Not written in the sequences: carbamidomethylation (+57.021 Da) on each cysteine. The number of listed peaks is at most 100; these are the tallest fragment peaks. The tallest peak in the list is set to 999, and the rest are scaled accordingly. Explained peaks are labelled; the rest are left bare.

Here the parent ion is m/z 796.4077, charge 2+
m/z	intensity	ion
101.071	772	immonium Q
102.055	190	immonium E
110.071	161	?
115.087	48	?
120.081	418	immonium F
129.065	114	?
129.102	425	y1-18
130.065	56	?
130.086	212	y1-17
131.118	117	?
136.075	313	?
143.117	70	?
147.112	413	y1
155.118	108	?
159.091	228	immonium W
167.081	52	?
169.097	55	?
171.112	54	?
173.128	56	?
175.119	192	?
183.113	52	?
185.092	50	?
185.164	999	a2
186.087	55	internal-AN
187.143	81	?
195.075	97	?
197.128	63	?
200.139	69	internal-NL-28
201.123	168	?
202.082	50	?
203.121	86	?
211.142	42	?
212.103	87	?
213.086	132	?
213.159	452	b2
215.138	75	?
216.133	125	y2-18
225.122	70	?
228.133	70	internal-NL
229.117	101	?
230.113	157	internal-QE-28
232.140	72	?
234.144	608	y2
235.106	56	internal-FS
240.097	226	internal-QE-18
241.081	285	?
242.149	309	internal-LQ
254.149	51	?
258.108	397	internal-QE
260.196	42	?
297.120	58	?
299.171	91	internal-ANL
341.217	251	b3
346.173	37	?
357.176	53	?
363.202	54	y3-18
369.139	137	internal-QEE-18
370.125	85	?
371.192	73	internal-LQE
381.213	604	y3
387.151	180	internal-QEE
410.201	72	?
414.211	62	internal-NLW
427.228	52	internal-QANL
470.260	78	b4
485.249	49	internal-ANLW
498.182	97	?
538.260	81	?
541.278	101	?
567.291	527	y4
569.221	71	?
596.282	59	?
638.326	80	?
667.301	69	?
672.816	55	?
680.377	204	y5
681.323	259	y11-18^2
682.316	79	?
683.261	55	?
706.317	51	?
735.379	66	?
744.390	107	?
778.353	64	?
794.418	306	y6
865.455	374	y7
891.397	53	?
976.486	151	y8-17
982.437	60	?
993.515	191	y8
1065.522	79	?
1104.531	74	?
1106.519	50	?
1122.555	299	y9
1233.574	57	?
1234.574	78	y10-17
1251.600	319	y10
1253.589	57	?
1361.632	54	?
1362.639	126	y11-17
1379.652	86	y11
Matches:
1. VLQEEQANLWFSK (99%)
PTMs: none
Theoretical neutral mass: 1590.8042 Da
Precursor mass error: -2.1 ppm
Bonds covered: 11 of 12
Organism: Homo sapiens
Order not fixed by the main ion series: V1-L2

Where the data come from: The material is from Homo sapiens. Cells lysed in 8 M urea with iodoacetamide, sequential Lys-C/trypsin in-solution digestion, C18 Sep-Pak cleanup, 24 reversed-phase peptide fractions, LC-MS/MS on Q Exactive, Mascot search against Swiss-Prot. Precursor fragmentation: HCD.